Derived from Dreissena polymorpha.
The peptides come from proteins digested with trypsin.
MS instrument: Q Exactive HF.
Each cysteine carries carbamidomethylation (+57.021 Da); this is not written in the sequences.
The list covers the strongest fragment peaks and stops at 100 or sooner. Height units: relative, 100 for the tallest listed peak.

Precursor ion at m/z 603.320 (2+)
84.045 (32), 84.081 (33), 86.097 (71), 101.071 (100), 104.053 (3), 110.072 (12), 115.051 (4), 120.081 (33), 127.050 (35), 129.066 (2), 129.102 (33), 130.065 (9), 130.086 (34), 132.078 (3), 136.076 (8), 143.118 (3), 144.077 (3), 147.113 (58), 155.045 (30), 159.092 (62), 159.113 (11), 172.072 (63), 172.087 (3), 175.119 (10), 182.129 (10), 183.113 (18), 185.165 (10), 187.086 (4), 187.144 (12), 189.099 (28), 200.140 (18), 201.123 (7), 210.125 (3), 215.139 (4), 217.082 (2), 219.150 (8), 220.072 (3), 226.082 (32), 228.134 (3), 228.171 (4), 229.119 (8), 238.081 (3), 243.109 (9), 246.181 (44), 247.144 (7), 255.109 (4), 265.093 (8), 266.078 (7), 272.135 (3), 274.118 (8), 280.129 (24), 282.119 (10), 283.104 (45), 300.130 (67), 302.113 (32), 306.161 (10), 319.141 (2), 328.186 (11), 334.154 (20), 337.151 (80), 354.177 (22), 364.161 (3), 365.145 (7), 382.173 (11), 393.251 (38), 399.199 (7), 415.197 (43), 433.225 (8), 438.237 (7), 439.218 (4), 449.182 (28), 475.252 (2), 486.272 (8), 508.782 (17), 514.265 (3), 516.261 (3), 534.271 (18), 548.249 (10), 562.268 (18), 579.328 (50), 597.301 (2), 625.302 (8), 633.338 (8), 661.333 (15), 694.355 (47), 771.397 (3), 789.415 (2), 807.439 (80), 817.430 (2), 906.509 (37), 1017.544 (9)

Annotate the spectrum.
147.11 [y1 +K], 246.18 [y2 +V], 393.25 [y3 +F], 579.33 [y4 +W], 694.36 [y5 +D], 807.44 [y6 +L], 906.51 [y7 +V], 172.07 [b2 +GN], 300.13 [b3 +Q], 399.20 [b4 +V], 129.10 [y1-H2O], 130.09 [y1-NH3], 228.17 [y2-H2O], 1017.54 [y8-NH3], 508.78 [y8-H2O++], 155.05 [b2-NH3], 282.12 [b3-H2O], 283.10 [b3-NH3], 382.17 [b4-NH3], 144.08 [a2], 272.14 [a3], 200.14 [internal QV-CO], 201.12 [internal LD-CO], 219.15 [internal FV-CO], 228.13 [internal QV], 229.12 [internal LD], 243.11 [internal NQ], 247.14 [internal FV], 274.12 [internal DW-CO], 302.11 [internal DW], 306.16 [internal WF-CO], 328.19 [internal VLD], 334.15 [internal WF], 415.20 [internal LDW], 433.23 [internal WFV], 449.18 [internal DWF], 514.27 [internal VLDW], 548.25 [internal DWFV], 562.27 [internal LDWF], 84.05 [imm Q-NH3], 84.08 [imm K-NH3], 86.10 [imm L/I], 101.07 [imm Q], 120.08 [imm F], 159.09 [imm W]

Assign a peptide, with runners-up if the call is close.
1. GNQVLDWFVK	0.99